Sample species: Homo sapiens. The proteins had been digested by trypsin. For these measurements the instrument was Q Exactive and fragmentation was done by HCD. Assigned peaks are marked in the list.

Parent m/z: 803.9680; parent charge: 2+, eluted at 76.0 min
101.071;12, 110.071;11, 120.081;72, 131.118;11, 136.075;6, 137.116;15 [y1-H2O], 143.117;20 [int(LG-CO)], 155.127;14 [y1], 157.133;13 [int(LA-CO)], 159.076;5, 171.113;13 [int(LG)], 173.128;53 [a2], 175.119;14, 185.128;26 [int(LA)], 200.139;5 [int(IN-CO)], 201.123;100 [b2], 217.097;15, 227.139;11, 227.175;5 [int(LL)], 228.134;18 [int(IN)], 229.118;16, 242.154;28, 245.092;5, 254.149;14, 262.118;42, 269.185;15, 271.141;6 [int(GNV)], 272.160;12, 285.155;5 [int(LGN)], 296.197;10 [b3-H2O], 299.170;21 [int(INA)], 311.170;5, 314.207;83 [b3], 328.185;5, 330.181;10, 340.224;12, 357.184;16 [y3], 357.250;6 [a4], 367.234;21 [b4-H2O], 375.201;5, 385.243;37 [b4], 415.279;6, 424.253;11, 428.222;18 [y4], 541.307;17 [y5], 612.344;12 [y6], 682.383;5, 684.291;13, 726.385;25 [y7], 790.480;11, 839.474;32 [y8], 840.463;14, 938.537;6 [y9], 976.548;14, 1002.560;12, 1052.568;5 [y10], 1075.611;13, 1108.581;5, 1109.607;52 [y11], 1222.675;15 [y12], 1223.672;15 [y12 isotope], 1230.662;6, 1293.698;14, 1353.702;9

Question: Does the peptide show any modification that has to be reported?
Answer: Yes, specifically a heavy SILAC label on K16.

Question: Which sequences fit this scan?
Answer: SLLALGNVINALADSK[+8.0142] (near certain)

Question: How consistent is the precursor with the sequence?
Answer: Calculated m/z 803.9663 implies an error of +2.1 ppm.

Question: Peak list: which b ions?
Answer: b2, b3 and b4.